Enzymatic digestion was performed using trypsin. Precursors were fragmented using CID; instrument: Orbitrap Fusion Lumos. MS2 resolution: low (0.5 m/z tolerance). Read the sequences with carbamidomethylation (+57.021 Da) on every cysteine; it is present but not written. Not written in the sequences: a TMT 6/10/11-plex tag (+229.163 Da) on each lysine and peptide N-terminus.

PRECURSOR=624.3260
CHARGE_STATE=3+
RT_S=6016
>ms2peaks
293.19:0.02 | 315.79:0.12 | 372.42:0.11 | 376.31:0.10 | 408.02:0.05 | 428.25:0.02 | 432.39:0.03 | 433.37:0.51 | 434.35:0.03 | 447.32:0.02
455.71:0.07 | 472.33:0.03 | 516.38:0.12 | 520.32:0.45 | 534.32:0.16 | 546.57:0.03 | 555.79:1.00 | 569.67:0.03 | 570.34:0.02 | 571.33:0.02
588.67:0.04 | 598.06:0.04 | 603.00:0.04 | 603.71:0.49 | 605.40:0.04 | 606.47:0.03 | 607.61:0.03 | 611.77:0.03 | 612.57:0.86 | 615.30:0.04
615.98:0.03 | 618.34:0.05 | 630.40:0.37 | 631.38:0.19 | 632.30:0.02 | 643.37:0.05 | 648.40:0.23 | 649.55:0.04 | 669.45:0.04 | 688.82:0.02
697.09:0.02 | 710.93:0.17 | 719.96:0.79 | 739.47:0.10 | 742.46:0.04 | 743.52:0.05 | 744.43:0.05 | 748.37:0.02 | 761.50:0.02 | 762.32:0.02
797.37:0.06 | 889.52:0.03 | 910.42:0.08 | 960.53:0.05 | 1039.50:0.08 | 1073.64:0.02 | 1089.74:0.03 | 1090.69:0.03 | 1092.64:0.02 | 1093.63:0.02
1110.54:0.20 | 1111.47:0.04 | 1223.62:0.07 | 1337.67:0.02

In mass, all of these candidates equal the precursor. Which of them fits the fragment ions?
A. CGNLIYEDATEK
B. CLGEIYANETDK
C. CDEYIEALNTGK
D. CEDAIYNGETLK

C: CDEYIEALNTGK. The counts of b and y ions that match are 3 for A, 1 for B, 11 for C and 1 for D.

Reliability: very high, 99%
Peak assignments:
mz,ion
376.31,y1
433.37,y2
534.32,y3
648.40,y4
761.50,y5
797.37,b4
910.42,b5
1039.50,b6
520.32,b6++
1110.54,b7
555.79,b7++
1223.62,b8
612.57,b8++
1337.67,b9
669.45,b9++
719.96,b10++
748.37,b11++
516.38,y3-H2O
630.40,y4-H2O
743.52,y5-H2O
372.42,y5-H2O++
472.33,y7-H2O++
710.93,b10-H2O++
739.47,b11-H2O++
434.35,y2 isotope
649.55,y4 isotope
1111.47,b7 isotope